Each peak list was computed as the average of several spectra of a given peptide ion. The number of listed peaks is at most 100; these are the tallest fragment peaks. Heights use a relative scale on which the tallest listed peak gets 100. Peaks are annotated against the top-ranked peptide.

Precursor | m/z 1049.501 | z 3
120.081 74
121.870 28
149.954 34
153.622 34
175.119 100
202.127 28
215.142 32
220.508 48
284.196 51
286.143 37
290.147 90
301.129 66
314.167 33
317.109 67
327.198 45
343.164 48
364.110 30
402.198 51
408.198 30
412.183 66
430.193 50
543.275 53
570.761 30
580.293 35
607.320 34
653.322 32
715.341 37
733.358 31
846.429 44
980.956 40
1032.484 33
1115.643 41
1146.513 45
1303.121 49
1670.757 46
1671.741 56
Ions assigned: y1 175.119, y2 290.147, y7 733.358, y8 846.429, y10 1032.484, y11 1146.513, b4 317.109, b5 430.193, b6 543.275, y7-H2O 715.341, b5-H2O 412.183, a5 402.198, TL internal 215.142, GLL internal 284.196, LGD internal 286.143, LAE internal 314.167, DGGL internal 343.164, imm. F 120.081
Top hit: SDGGLLVTLAEMAFAGHC(+57.02)GINADIASLGDDR
Estimated probability: 0.90
PTMs: carbamidomethylation on C18
Chemical formula: C132H212N38O47S2
Residues whose order the peaks leave open: S1-G4, V7-I20, A22-D23, A25-D29

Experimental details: This one is from Escherichia coli. The method of fragmentation was HCD.